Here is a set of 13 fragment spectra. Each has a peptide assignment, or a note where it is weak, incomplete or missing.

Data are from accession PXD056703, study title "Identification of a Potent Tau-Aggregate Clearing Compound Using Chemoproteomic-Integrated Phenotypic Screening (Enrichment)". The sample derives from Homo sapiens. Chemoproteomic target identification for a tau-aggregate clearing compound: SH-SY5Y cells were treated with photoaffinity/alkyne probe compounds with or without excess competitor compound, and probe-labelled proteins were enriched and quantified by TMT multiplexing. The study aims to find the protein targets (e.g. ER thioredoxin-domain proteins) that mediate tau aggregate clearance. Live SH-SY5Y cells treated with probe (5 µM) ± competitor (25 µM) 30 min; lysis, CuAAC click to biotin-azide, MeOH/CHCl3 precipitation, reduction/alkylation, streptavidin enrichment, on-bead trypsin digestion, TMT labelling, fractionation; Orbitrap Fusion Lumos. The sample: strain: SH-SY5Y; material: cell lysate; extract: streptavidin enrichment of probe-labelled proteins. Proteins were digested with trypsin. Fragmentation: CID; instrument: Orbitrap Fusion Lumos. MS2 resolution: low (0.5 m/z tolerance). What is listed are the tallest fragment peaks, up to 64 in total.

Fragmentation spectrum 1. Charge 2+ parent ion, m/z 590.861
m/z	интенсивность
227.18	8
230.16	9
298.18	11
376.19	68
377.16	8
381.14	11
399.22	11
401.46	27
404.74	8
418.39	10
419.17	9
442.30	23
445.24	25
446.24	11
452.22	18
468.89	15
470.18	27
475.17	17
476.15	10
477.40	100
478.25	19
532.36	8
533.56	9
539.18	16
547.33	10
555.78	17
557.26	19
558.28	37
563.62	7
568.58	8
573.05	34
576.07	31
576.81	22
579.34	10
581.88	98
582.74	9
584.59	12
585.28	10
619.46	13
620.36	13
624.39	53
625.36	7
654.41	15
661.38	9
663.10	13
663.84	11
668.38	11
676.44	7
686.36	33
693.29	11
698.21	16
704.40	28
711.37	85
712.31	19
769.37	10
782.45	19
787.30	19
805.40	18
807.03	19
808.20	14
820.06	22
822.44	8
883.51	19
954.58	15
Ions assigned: 376.19 [y1], 477.40 [y2], 624.39 [y3], 711.37 [y4], 782.45 [y5], 883.51 [y6], 954.58 [y7], 227.18 [b2], 298.18 [b3], 399.22 [b4], 470.18 [b5], 557.26 [b6], 704.40 [b7], 805.40 [b8], 381.14 [b4-H2O], 452.22 [b5-H2O], 686.36 [b7-H2O], 676.44 [a7], 442.30 [y6++ or a5], 581.88 [parent-H2O++], 377.16 [y1 isotope], 478.25 [y2 isotope], 625.36 [y3 isotope], 712.31 [y4 isotope]
Match: LLATASFTK[+229.1629] (99%)
Calculated monoisotopic mass: 1179.7066 Da
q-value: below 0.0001
From protein: Protein ELYS (AHCTF1, Q8WYP5)
Organism: Homo sapiens

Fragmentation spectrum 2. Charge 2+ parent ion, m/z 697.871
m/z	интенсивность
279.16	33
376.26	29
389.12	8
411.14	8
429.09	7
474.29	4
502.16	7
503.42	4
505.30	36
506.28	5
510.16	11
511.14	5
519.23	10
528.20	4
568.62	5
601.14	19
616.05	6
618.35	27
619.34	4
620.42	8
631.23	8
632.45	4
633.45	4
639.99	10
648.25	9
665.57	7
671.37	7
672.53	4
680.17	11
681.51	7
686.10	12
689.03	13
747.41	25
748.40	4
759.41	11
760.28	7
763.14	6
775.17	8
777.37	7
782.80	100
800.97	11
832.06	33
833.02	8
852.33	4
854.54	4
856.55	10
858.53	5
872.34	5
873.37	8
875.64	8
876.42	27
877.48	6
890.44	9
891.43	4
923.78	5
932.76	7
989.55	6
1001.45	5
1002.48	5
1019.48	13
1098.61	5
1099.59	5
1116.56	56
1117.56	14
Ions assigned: 376.26 [y1], 505.30 [y2], 618.35 [y3], 747.41 [y4], 876.42 [y5], 989.55 [y6], 519.23 [b5], 648.25 [b6], 777.37 [b7], 890.44 [b8], 1019.48 [b9], 858.53 [y5-H2O], 389.12 [b4-NH3], 502.16 [b5-NH3], 631.23 [b6-NH3], 872.34 [b8-H2O], 873.37 [b8-NH3], 1001.45 [b9-H2O], 1002.48 [b9-NH3], 689.03 [parent-H2O++], 506.28 [y2 isotope], 619.34 [y3 isotope], 748.40 [y4 isotope], 877.48 [y5 isotope], 891.43 [b8 isotope]
Match: SGFNLEELEK[+229.1629] (99%)
Calculated monoisotopic mass: 1393.7292 Da
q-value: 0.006
From protein: Guanine nucleotide-binding protein-like 3 (GNL3, Q9BVP2)
Organism: Homo sapiens

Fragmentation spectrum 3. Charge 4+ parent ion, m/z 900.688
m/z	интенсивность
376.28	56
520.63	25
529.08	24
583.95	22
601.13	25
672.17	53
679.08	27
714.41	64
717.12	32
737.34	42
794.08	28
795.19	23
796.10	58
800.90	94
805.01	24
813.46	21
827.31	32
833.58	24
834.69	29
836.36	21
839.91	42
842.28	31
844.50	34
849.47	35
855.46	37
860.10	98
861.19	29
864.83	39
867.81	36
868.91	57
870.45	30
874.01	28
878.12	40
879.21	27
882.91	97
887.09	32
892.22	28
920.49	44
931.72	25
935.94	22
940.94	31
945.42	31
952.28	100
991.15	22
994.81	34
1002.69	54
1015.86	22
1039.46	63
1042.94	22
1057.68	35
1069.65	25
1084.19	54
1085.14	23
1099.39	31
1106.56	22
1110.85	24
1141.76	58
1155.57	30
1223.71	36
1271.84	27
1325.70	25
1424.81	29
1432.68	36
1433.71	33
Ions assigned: 920.49 [y8], 1057.68 [y9], 679.08 [y12++], 714.41 [y13++], 796.10 [y14++], 860.10 [y15++], 952.28 [y17++], 1002.69 [y18++], 1084.19 [y19++], 1141.76 [y20++], 892.22 [b6], 1039.46 [b7], 1432.68 [b10], 940.94 [b14++], 1271.84 [b20++ or y22-H2O++], 1433.71 [b10 isotope]
Match: [+229.1629]-DVEVYGFDYDYTLAQYADALHPEIFSTAR with an M+1 precursor (99%)
Calculated monoisotopic mass: 3597.7143 Da
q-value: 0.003
From protein: 5'-nucleotidase domain-containing protein 2 (NT5DC2, Q9H857)
Organism: Homo sapiens

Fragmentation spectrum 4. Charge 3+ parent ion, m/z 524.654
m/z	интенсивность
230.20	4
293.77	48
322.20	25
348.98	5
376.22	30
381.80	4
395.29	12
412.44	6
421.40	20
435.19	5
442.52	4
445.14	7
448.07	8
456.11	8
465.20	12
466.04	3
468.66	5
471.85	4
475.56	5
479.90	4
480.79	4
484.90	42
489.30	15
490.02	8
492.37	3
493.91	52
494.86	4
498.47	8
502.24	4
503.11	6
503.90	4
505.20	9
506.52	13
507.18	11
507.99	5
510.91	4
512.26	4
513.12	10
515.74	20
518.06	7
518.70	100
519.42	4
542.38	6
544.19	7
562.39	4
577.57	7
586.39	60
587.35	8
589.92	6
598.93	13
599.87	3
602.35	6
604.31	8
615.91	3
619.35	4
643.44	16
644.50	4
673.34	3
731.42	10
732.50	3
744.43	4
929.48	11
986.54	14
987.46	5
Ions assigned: 376.22 [y1], 489.30 [y2], 586.39 [y3], 293.77 [y3++], 643.44 [y4], 744.43 [y5], 421.40 [y6++], 498.47 [y8++], 562.39 [y10++], 731.42 [b8], 929.48 [b10], 465.20 [b10++], 986.54 [b11], 493.91 [b11++], 542.38 [b12++], 598.93 [b13++], 484.90 [b11-H2O++], 322.20 [a3 or y4++], 518.70 [parent-H2O+++], 587.35 [y3 isotope], 644.50 [y4 isotope], 732.50 [b8 isotope], 987.46 [b11 isotope]
Match: LVHVAGPGPTGPIK[+229.1629] (99%)
Calculated monoisotopic mass: 1570.9398 Da
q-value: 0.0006
From protein: Serine/threonine-protein kinase 11-interacting protein (STK11IP, Q8N1F8)
Organism: Homo sapiens

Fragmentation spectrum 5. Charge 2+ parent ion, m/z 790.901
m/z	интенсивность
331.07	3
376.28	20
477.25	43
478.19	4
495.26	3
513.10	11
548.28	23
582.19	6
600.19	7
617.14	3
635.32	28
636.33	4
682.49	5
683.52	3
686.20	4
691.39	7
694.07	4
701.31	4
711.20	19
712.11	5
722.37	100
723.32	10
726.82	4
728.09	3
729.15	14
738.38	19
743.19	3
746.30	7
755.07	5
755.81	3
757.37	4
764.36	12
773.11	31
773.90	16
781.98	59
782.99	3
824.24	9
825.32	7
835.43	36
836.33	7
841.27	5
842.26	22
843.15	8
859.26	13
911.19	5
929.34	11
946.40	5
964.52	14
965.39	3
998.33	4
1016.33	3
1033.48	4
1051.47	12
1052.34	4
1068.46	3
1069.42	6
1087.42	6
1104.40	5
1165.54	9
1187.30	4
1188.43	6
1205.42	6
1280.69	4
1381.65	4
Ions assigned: 376.28 [y1], 477.25 [y2], 548.28 [y3], 635.32 [y4], 722.37 [y5], 835.43 [y6], 964.52 [y7], 1051.47 [y8], 1165.54 [y9], 1280.69 [y10], 1381.65 [y11], 691.39 [y11++], 726.82 [y12++], 617.14 [b6], 746.30 [b7], 859.26 [b8], 1104.40 [b11], 1205.42 [b12], 513.10 [b5-NH3], 600.19 [b6-NH3], 729.15 [b7-NH3], 841.27 [b8-H2O], 842.26 [b8-NH3], 929.34 [b9-NH3], 1016.33 [b10-NH3], 1087.42 [b11-NH3], 1188.43 [b12-NH3], 781.98 [parent-H2O++], 478.19 [y2 isotope], 636.33 [y4 isotope], 723.32 [y5 isotope], 836.33 [y6 isotope], 843.15 [b8-NH3 isotope], 965.39 [y7 isotope], 1052.34 [y8 isotope]
Match: QATDNSEISSATK[+229.1629] (99%)
Calculated monoisotopic mass: 1579.7892 Da
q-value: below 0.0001
From protein: Transcriptional regulator ATRX (ATRX, P46100)
Organism: Homo sapiens

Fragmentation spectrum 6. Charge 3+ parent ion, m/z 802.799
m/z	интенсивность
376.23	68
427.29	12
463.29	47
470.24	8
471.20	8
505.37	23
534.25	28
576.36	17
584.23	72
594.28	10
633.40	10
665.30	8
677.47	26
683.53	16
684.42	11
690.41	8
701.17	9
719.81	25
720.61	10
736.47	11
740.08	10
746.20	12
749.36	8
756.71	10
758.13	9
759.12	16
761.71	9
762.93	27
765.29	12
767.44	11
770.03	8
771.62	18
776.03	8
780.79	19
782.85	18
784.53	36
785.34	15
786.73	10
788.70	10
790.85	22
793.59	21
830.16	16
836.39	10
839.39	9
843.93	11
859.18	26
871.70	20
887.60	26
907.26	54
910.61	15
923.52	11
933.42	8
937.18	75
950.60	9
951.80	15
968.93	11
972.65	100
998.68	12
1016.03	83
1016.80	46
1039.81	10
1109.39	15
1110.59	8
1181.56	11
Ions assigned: 376.23 [y1], 463.29 [y2], 534.25 [y3], 633.40 [y4], 690.41 [y5], 749.36 [y13++], 1039.81 [y18++], 910.61 [b8], 859.18 [b16++], 887.60 [b17++], 937.18 [b18++], 972.65 [b19++], 1016.03 [b20++]
Match: VTQLASYFEPLILAAVGVASK[+229.1629] (90%)
Calculated monoisotopic mass: 2405.3773 Da
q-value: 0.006
From protein: Talin-2 (TLN2, Q9Y4G6)
Organism: Homo sapiens

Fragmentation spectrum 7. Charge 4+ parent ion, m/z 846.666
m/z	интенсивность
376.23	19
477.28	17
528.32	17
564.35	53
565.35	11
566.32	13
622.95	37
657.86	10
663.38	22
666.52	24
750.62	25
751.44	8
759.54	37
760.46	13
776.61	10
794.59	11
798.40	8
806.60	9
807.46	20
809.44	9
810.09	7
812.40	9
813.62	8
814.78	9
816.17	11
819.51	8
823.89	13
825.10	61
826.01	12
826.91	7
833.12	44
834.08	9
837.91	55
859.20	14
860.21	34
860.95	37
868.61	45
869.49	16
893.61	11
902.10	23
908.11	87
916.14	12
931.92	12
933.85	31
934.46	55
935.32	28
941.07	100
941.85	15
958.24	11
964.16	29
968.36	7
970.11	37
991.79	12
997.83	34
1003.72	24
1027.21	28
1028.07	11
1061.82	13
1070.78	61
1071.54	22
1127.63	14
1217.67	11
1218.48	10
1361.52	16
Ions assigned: 376.23 [y1], 477.28 [y2], 564.35 [y3], 663.38 [y4], 893.61 [y6], 776.61 [y12++], 825.10 [y13++], 933.85 [y15++], 1027.21 [y16++], 1070.78 [y17++], 794.59 [y19+++], 566.32 [b8++], 666.52 [b10++], 759.54 [b11++], 833.12 [b12++], 868.61 [b13++], 1361.52 [b22++], 941.07 [b23+++], 970.11 [b24+++], 622.95 [b9++ or y15+++], 908.11 [b22+++ or b14-H2O++], 1003.72 [b25+++ or b7], 1217.67 [b19++ or y20-H2O++], 565.35 [y3 isotope]
Match: NDK[+229.1629]ESEAQISWFAPEDHGYGTEVSTK[+229.1629] (99%)
Calculated monoisotopic mass: 3382.6359 Da
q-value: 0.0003
From protein: ATP-dependent DNA/RNA helicase DHX36 (DHX36, Q9H2U1)
Organism: Homo sapiens

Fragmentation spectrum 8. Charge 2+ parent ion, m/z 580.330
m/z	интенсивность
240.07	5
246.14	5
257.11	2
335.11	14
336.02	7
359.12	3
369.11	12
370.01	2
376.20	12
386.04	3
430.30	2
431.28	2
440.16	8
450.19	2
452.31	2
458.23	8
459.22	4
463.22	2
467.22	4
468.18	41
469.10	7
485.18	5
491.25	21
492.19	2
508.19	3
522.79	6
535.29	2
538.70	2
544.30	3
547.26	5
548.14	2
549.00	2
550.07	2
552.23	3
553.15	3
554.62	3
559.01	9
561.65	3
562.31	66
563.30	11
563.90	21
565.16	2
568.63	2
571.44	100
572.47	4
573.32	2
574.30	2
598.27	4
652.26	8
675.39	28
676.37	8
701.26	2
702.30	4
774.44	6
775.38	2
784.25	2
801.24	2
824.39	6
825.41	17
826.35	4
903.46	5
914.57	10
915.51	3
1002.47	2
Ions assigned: 376.20 [y1], 491.25 [y2], 562.31 [y3], 675.39 [y4], 774.44 [y5], 903.46 [y6], 452.31 [y6++], 257.11 [b2], 386.04 [b3], 485.18 [b4], 598.27 [b5], 784.25 [b7], 544.30 [y3-H2O], 240.07 [b2-NH3], 369.11 [b3-NH3], 467.22 [b4-H2O], 468.18 [b4-NH3], 652.26 [b6-NH3], 571.44 [parent-H2O++], 370.01 [b3-NH3 isotope], 469.10 [b4-NH3 isotope], 492.19 [y2 isotope], 563.30 [y3 isotope], 676.37 [y4 isotope], 775.38 [y5 isotope]
Match: QQEVIADK[+229.1629] (99%)
Calculated monoisotopic mass: 1158.6447 Da
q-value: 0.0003
From protein: Cytoplasmic dynein 1 heavy chain 1 (DYNC1H1, Q14204)
Organism: Homo sapiens

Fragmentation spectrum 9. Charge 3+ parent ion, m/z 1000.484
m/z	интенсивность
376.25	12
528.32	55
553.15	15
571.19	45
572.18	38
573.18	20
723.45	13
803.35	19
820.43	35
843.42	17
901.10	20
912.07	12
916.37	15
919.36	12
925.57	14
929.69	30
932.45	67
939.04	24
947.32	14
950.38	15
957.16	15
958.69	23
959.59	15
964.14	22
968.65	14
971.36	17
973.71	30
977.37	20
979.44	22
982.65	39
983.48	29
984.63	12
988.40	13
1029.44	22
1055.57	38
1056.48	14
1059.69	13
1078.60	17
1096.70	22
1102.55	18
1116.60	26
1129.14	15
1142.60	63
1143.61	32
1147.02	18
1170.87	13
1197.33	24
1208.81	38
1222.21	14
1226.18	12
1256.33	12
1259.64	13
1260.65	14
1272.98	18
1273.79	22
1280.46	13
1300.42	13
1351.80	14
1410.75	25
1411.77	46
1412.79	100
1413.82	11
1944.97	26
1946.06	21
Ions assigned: 843.42 [y7], 1055.57 [y9], 528.32 [y9++], 929.69 [y16++], 1300.42 [y22++], 916.37 [b6], 1029.44 [b7], 1142.60 [b8], 1944.97 [b15], 1272.98 [b20++], 964.14 [b15-H2O++], 1056.48 [y9 isotope], 1143.61 [b8 isotope], 1946.06 [b15 isotope]
Match: [+229.1629]-GIEEEEILPGFILC[+57.0215]DPN[+0.9840]NLC[+57.0215]HSGR (60%); alternatively [+229.1629]-GIEEEEILPGFILC[+57.0215]DPNN[+0.9840]LC[+57.0215]HSGR (10%); alternatively something else (30%)

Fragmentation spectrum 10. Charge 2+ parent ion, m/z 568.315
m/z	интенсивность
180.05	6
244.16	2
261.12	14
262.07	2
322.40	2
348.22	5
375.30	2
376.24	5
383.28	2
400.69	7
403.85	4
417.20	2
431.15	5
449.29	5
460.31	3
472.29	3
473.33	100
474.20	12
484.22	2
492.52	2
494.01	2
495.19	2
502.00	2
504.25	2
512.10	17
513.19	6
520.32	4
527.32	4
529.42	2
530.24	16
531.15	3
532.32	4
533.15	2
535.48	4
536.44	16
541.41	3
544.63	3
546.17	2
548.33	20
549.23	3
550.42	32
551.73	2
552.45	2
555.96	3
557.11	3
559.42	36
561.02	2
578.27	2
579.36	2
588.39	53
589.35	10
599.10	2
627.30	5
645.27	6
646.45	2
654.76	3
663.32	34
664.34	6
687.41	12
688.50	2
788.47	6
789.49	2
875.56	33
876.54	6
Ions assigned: 376.24 [y1], 473.33 [y2], 588.39 [y3], 687.41 [y4], 788.47 [y5], 875.56 [y6], 512.10 [y7++], 261.12 [b2], 348.22 [b3], 449.29 [b4], 548.33 [b5], 663.32 [b6], 431.15 [b4-H2O], 530.24 [b5-H2O], 645.27 [b6-H2O], 520.32 [a5], 559.42 [parent-H2O++], 474.20 [y2 isotope], 531.15 [b5-H2O isotope], 549.23 [b5 isotope], 589.35 [y3 isotope], 646.45 [b6-H2O isotope], 664.34 [b6 isotope], 688.50 [y4 isotope], 789.49 [y5 isotope], 876.54 [y6 isotope]
Match: LM[+15.9949]STVDPK[+229.1629] (99%)
Calculated monoisotopic mass: 1134.6158 Da
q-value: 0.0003
From protein: Serine/arginine-rich splicing factor 11 (SRSF11, Q05519)
Organism: Homo sapiens

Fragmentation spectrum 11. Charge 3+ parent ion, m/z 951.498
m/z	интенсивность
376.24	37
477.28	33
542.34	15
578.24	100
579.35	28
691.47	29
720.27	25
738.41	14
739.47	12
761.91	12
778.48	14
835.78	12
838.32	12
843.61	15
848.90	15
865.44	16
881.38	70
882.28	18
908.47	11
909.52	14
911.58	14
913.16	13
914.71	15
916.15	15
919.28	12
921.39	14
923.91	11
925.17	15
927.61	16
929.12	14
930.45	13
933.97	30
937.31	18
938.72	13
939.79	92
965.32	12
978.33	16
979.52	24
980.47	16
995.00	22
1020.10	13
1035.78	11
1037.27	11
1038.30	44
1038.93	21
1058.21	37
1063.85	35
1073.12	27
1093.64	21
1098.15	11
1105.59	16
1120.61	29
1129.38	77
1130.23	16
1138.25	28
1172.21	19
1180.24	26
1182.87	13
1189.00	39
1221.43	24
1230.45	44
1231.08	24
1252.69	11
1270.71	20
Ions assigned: 376.24 [y1], 477.28 [y2], 578.24 [y3], 691.47 [y4], 778.48 [y5], 865.44 [y6], 979.52 [y7], 1058.21 [y17++], 1172.21 [y19++], 738.41 [b7], 881.38 [b16++], 1038.30 [b19++], 1138.25 [b21++], 1189.00 [b22++], 579.35 [y3 isotope], 980.47 [y7 isotope]
Match: ISIPVDISDSDM[+15.9949]MLNIINSSITTK[+229.1629] (55%); alternatively ISIPVDISDSDMM[+15.9949]LNIINSSITTK[+229.1629] (35%)
From protein: T-complex protein 1 subunit gamma (CCT3, P49368)
Organism: Homo sapiens

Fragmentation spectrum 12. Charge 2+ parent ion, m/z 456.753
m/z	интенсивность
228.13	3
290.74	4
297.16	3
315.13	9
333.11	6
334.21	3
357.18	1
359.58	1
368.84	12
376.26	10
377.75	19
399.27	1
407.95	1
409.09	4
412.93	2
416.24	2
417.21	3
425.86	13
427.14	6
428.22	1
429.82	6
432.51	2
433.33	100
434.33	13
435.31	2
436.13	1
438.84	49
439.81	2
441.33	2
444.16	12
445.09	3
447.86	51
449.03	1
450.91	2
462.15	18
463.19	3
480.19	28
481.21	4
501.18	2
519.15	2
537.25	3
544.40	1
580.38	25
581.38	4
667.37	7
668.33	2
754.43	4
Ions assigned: 376.26 [y1], 433.33 [y2], 580.38 [y3], 667.37 [y4], 754.43 [y5], 377.75 [y5++], 333.11 [b4], 480.19 [b5], 537.25 [b6], 368.84 [y5-H2O++], 228.13 [b3-H2O], 315.13 [b4-H2O], 462.15 [b5-H2O], 519.15 [b6-H2O], 447.86 [parent-H2O++], 434.33 [y2 isotope], 463.19 [b5-H2O isotope], 481.21 [b5 isotope], 581.38 [y3 isotope], 668.33 [y4 isotope]
Match: GTSSFGK[+229.1629] (99%)
Calculated monoisotopic mass: 911.4915 Da
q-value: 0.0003
From protein: Large ribosomal subunit protein eL37 (RPL37, P61927)
Organism: Homo sapiens

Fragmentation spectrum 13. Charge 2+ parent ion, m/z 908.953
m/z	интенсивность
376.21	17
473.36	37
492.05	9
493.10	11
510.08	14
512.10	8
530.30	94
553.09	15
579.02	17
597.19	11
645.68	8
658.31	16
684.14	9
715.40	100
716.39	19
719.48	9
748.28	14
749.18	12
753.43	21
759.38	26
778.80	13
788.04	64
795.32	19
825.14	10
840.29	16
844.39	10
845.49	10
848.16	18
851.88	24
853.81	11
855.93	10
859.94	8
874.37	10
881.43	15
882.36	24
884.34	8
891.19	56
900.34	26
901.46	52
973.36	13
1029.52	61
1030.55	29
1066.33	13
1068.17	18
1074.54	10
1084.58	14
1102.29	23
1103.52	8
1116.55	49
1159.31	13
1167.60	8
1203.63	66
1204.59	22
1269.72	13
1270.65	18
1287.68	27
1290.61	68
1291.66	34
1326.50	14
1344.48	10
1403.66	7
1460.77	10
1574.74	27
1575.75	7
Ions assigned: 376.21 [y1], 473.36 [y2], 530.30 [y3], 658.31 [y4], 715.40 [y5], 844.39 [y6], 901.46 [y7], 1029.52 [y9], 1116.55 [y10], 1203.63 [y11], 1290.61 [y12], 645.68 [y12++], 1403.66 [y13], 1460.77 [y14], 759.38 [y15++], 1574.74 [y16], 788.04 [y16++], 851.88 [y17++], 973.36 [b12], 1344.48 [b16], 597.19 [b7-NH3], 1326.50 [b16-H2O], 716.39 [y5 isotope], 1030.55 [y9 isotope], 1204.59 [y11 isotope], 1291.66 [y12 isotope], 1575.75 [y16 isotope]
Match: NQGGGLSSSGAGEGQGPK[+229.1629] (99%)
Calculated monoisotopic mass: 1815.8914 Da
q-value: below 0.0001
From protein: Bifunctional glutamate/proline--tRNA ligase (EPRS1, P07814)
Organism: Homo sapiens